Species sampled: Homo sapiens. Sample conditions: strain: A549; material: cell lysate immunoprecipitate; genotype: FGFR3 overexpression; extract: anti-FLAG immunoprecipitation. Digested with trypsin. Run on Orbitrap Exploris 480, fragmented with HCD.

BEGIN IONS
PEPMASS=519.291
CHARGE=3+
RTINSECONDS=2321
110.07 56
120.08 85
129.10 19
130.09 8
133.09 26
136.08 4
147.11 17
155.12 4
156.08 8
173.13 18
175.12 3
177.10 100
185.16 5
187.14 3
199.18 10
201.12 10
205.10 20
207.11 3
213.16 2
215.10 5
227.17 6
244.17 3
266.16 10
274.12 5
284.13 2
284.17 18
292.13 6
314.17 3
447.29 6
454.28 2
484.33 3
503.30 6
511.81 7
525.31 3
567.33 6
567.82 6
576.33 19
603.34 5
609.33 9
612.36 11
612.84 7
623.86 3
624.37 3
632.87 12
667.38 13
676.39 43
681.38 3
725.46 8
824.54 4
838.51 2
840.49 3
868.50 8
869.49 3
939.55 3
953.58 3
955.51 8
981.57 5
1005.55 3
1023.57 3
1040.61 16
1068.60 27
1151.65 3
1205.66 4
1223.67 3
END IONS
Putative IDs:
#1 GFSLEELRVAGIHK [near certain, 99%]
Calculated monoisotopic mass: 1554.8518 Da; Species: Homo sapiens
Fragment matches: 110.07 H immonium, 120.08 F immonium, 129.10 y1-H2O, 130.09 y1-NH3, 147.11 y1, 173.13 internal SL-CO, 177.10 a2, 201.12 internal SL, 205.10 b2, 266.16 y2-H2O, 274.12 b3-H2O, 284.17 y2, 292.13 b3, 447.29 y8++, 454.28 y4, 511.81 y9++, 525.31 y5, 576.33 y10++, 623.86 y11-H2O++, 632.87 y11++, 667.38 y12-H2O++, 676.39 y12++, 1151.65 y10